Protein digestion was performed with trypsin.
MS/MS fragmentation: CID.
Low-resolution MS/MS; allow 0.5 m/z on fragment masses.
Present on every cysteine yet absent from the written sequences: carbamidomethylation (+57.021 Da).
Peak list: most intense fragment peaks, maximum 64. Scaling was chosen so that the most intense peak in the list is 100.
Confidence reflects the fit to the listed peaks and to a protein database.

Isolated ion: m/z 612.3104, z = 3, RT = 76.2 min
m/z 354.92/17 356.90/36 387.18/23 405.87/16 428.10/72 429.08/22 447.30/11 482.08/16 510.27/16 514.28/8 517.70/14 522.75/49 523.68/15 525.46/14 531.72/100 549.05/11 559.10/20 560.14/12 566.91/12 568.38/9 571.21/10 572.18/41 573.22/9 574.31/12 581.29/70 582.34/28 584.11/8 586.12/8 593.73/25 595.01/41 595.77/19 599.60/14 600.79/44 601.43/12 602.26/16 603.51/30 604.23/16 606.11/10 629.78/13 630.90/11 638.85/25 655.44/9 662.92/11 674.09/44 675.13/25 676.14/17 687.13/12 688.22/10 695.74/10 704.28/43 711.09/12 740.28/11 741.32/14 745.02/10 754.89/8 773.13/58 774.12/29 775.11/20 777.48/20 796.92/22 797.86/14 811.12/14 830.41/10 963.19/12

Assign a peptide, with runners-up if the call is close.
ELPNAYQFVVDMPGVR
Probability correct: 0.99

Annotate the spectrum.
428.10: y4; 429.08: y4 isotope; 482.08: b8²⁺; 510.27: y9²⁺; 522.75: b9-H2O²⁺; 531.72: b9²⁺; 559.10: y5; 572.18: b10-H2O²⁺; 574.31: y10²⁺; 581.29: b10²⁺; 638.85: b11²⁺; 674.09: y6; 675.13: y6 isotope; 704.28: b12²⁺; 773.13: y7; 774.12: y7 isotope; 796.92: y14²⁺; 963.19: b8

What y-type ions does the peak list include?
y4, y5, y6, y7, y9, y10 and y14.